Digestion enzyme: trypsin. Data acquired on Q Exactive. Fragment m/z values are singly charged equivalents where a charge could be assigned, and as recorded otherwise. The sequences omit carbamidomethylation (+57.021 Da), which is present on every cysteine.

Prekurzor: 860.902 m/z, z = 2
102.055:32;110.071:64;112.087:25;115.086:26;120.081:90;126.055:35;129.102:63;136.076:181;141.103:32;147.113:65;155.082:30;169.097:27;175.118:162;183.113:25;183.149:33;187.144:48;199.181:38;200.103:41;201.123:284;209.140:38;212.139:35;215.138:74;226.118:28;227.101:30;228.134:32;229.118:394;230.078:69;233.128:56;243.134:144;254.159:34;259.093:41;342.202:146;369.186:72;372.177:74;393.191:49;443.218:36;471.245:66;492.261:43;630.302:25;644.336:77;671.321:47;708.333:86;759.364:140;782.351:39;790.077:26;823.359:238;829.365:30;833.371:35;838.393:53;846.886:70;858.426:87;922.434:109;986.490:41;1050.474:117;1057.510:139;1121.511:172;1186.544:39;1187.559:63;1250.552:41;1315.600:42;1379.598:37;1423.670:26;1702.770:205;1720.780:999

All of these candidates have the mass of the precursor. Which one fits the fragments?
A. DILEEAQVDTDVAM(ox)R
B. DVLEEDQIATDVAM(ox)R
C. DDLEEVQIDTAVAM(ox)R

A - DILEEAQVDTDVAM(ox)R. Matches (b and y ions) = 14 for A, 5 for B and 4 for C.

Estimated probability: 99%
Fragment annotation: b2 at 229.118, a2 at 201.123, y7 at 823.359, y10 at 1121.511, y1 at 175.118, b3 at 342.202, y7-CH4SO at 759.364, y9 at 1050.474, y8 at 922.434, y8-CH4SO at 858.426, y6 at 708.333, y6-CH4SO at 644.336, LEE internal at 372.177, b4 at 471.245, y3 at 393.191, b6 at 671.321, y4 at 492.261, y12-CH4SO at 1315.600, y9-CH4SO at 986.490, y11 at 1250.552, b7-NH3 at 782.351, y12 at 1379.598, imm. E at 102.055, imm. R-NH3 at 112.087